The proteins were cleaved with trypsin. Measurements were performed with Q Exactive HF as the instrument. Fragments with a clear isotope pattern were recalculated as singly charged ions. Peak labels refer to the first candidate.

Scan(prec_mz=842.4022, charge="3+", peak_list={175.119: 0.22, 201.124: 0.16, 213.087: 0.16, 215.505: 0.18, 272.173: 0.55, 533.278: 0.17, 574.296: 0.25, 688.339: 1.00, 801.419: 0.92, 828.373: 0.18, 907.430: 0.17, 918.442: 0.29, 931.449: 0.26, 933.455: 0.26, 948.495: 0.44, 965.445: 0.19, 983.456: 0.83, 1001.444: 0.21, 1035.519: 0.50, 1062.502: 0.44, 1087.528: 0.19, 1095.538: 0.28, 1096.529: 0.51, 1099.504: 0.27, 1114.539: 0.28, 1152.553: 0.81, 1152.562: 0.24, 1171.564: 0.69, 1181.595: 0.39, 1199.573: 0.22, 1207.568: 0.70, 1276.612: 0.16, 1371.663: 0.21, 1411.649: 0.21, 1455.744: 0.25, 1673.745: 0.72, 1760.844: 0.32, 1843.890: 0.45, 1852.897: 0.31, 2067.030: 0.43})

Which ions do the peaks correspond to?
175.119 = y(1) +R; 272.173 = y(2) +P; 574.296 = y(5) +NST; 688.339 = y(6) +N; 801.419 = y(7) +L; 948.495 = y(8) +F; 1035.519 = y(9) +S; 1207.568 = y(11) +GD; 1411.649 = y(13) +GF; 907.430 = y(17)(2+); 1001.444 = b(10); 1114.539 = b(11) +L; 1171.564 = b(12) +G; 931.449 = y(8)-17; 983.456 = b(10)-18; 1096.529 = b(11)-18; 201.124 = int(SL)

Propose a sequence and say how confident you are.
TSSLVHSDSSLGFGDSFLNNSTPR
How sure: firm
Next best: none in contention

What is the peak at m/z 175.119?
Peak at m/z 175.119, assigned y(1): the last residue (R), charge 1+.

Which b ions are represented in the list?
b10, b11 and b12.

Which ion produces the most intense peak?
The identity of the m/z 688.339 peak is y(6): the last 6 residues (NNSTPR), charge 1+.